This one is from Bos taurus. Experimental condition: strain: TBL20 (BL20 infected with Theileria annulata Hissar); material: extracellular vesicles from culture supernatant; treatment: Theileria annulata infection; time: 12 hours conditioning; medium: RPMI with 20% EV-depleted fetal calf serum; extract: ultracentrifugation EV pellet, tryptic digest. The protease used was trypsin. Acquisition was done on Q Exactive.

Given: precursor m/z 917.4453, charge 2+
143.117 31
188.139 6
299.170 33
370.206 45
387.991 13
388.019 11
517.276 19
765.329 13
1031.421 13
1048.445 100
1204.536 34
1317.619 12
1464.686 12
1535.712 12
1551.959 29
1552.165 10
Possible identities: {"[Carbamidomethyl]-LQAFLGVPGEGQGC[Carbamidomethyl]TSR": "40%"}
Neutral mass: 1832.876 Da
Peak labels:
- 1048.445: y10
- 370.206: b3
- 1204.536: y12
- 299.170: b2
- 143.117: a1
- 517.276: b4
- 765.329: y7
- 1031.421: y10-NH3
- 1535.712: y15
- 1464.686: y14
- 1317.619: y13